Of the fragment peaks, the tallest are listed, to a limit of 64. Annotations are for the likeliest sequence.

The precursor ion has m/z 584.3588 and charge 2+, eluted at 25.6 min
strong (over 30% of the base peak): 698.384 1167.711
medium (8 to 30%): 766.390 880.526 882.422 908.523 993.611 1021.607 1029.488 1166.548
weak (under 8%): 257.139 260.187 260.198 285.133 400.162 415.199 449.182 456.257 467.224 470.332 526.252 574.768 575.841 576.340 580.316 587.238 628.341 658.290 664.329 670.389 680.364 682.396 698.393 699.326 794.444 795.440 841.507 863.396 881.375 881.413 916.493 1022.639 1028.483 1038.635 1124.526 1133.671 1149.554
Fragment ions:
* 260.20 = y2+
* 456.26 = b3+
* 470.33 = y4+
* 575.84 = prec-NH3++
* 576.34 = prec-NH3++ isotope
* 670.39 = a5+
* 698.38 = b5+
* 795.44 = b6+
* 841.51 = y7+
* 880.53 = a7+
* 908.52 = b7+
* 993.61 = a8+
* 1021.61 = b8+
* 1167.71 = prec+
What it could be:
- [+57.0215]-RLEEIPLIK (doubtful)
- RLE[+57.0215]EIPLIK (doubtful)
Same sequence; the site is what is uncertain.
Precursor neutral mass: 1166.703 Da

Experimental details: The material is from Mus musculus. Sample details: material: bone marrow myeloma cells; treatment: immunoprecipitation with anti-YBX1 antibody; extract: YBX1 immunoprecipitate, in-gel trypsin digest. The peptides result from digestion with trypsin. Instrument: Q Exactive HF, CID.